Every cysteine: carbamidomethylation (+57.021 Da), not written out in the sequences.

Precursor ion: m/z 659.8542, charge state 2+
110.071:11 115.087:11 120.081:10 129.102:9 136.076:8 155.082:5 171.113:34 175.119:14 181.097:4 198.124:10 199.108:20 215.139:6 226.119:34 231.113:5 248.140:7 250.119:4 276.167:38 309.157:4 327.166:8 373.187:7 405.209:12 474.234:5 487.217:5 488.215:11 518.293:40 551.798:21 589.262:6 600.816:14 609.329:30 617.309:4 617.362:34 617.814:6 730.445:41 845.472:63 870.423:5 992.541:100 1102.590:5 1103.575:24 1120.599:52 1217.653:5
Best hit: TPQFDLVLETR
Est. probability: 0.99
Mods: none
Elemental formula: C59H95N15O19
Calculated mass: 1317.6929 Da
Bonds covered: 10 of 10
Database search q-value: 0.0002
Order not shown by the fragments: none
Fragment matches: 120.081 immonium F, 171.113 a2, 175.119 y1, 181.097 b2-H2O, 198.124 PQ-CO internal, 199.108 b2, 226.119 PQ internal, 276.167 y2, 309.157 b3-H2O, 327.166 b3, 373.187 PQF internal, 405.209 y3, 474.234 b4, 488.215 PQFD internal, 518.293 y4, 551.798 y9-H2O++, 589.262 b5, 600.816 y10-NH3++, 609.329 y10++, 617.362 y5, 730.445 y6, 845.472 y7, 992.541 y8, 1102.590 y9-H2O, 1103.575 y9-NH3, 1120.599 y9, 1217.653 y10

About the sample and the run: The enzyme used for digestion was trypsin. Instrument = Orbitrap Exploris 480; fragmentation = HCD.